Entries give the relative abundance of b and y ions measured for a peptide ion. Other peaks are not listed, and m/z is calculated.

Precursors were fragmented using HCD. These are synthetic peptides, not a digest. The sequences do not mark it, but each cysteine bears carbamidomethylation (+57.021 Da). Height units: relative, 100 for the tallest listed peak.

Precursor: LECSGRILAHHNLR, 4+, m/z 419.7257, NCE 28
    175.1190; 5 y1
    243.1339; 9 b2
    270.1561; 25 y4^2
    288.2030; 1 y2
    338.6855; 12 y5^2
    374.2041; 3 y6^2
    402.2459; 12 y3
    425.2461; 11 y11^3
    430.7461; 1 y7^2
    478.5896; 100 y12^3
    487.2881; 2 y8^2
    501.2613; 2 b13^3
    521.6038; 79 y13^3
    539.3049; 25 y4
    593.8494; 4 y10^2
    637.3654; 15 y11^2
    676.3638; 6 y5
    717.3808; 4 y12^2
    747.4009; 4 y6
    751.3882; 2 b13^2

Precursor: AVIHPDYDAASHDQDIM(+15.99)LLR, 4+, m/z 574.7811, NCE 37
    171.1128; 78 b2
    175.1190; 91 y1
    288.2030; 47 y2
    401.2871; 100 y3
    421.2558; 53 b4
    548.3225; 78 y4
    578.7926; 24 y9^2
    622.3086; 24 y10^2
    633.3355; 29 b6
    657.8271; 11 y11^2
    661.4066; 22 y5
    671.6425; 9 y17^3
    693.3457; 29 y12^2
    696.8126; 9 b13^2
    750.8592; 13 y13^2
    776.4335; 13 y6
    796.3988; 9 b7
    818.3553; 62 b15^2
    832.3909; 20 y14^2
    904.4921; 29 y7
    911.4258; 36 b8
    938.4307; 40 y16^2
    982.4629; 13 b9
    1019.5190; 29 y8
    1156.5779; 18 y9
    1243.6100; 11 y10
    1314.6471; 11 y11

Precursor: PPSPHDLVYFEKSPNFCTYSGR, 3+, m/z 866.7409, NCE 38
    175.1190; 26 y1
    195.1128; 11 b2
    282.1448; 16 b3
    316.1454; 31 b6^2
    372.6874; 19 b7^2
    422.2216; 10 b8^2
    482.2358; 12 y4
    516.2565; 12 b5
    583.2834; 34 y5
    631.2834; 37 b6
    743.3141; 29 y6
    744.3675; 35 b7
    843.4359; 44 b8
    890.3825; 38 y7
    1004.4254; 29 y8
    1006.4993; 24 b9
    1101.4781; 100 y9
    1153.5676; 8 b10
    1188.5103; 50 y10
    1316.6052; 12 y11
    1445.6478; 7 y12

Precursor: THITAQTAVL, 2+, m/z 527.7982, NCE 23
    132.1019; 14 y1
    231.1703; 42 y2
    239.1139; 1 b2
    326.6743; 1 b6^2
    352.1979; 3 b3
    377.1981; 25 b7^2
    403.2551; 3 y4
    412.7167; 69 b8^2
    453.2456; 10 b4
    462.2509; 30 b9^2
    524.2827; 3 b5
    652.3413; 10 b6
    753.3890; 17 b7
    824.4261; 100 b8
    923.4945; 21 b9

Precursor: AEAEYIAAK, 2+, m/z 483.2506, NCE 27
    147.1128; 4 y1
    201.0870; 60 b2
    218.1499; 5 y2
    272.1241; 7 b3
    289.1870; 16 y3
    383.2107; 2 y7^2
    401.1667; 2 b4
    402.2711; 9 y4
    565.3344; 21 y5
    694.3770; 20 y6
    765.4141; 100 y7
    894.4567; 6 y8

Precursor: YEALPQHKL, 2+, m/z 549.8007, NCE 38
    260.1969; 12 y2
    293.1132; 100 b2
    311.6872; 8 y5^2
    364.1503; 44 b3
    368.2292; 1 y6^2
    397.2558; 44 y3
    525.3143; 3 y4
    622.3671; 56 y5
    735.4512; 6 y6
    806.4883; 10 y7
    935.5309; 4 y8

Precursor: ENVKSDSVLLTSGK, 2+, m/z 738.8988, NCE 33
    147.1128; 16 y1
    204.1343; 30 y2
    244.0928; 89 b2
    291.1663; 50 y3
    343.1612; 15 b3
    392.2140; 61 y4
    471.2562; 2 b4
    486.7535; 2 b9^2
    505.2980; 29 y5
    558.2882; 4 b5
    567.8219; 35 y11^2
    617.3561; 14 y12^2
    618.3821; 24 y6
    673.3151; 7 b6
    674.3776; 6 y13^2
    717.4505; 5 y7
    760.3472; 4 b7
    804.4825; 18 y8
    859.4156; 10 b8
    919.5095; 24 y9
    972.4996; 12 b9
    1006.5415; 100 y10
    1085.5837; 5 b10
    1134.6365; 48 y11
    1233.7048; 7 y12

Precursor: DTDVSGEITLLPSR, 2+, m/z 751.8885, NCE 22
    175.1190; 2 y1
    217.0819; 5 b2
    262.1510; 2 y2
    332.1089; 36 b3
    359.2037; 100 y3
    431.1772; 26 b4
    472.2878; 45 y4
    518.2093; 15 b5
    575.2308; 2 b6
    585.3719; 13 y5
    643.8512; 2 y12^2
    686.4196; 31 y6
    704.2733; 14 b7
    799.5036; 20 y7
    817.3574; 12 b8
    918.4051; 7 b9
    928.5462; 7 y8
    985.5677; 25 y9
    1031.4891; 12 b10
    1072.5997; 56 y10
    1144.5732; 17 b11
    1171.6681; 4 y11
    1286.6951; 3 y12